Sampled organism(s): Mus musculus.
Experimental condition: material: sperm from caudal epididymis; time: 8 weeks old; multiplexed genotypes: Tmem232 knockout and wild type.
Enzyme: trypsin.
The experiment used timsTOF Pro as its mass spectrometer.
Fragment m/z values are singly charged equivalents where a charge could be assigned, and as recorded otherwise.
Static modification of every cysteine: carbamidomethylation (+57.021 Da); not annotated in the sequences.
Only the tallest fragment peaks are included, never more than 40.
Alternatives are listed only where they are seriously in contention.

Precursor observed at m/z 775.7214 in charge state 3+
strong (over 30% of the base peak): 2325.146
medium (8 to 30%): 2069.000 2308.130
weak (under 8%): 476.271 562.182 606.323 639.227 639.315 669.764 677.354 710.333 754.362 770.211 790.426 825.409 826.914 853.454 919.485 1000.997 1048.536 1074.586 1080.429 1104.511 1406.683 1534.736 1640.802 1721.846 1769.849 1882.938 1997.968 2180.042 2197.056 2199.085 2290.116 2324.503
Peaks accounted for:
606.323,y6
639.315,b11 2+
677.354,y7
919.485,y9
1048.536,y10
1406.683,b12
1640.802,y15
1769.849,y16
1882.938,y17
1997.968,y18
2069.000,y19
2180.042,y20-NH3
2197.056,y20
2325.146,prec
Likeliest peptide: KQADLEKEELAEELASSLSGR and a sodium ion in place of a proton (+21.982 Da), position not fixed by the fragments
Estimated probability: 0.90
Protein match: Myosin-11 (Myh11, O08638); Protein's organism: Mus musculus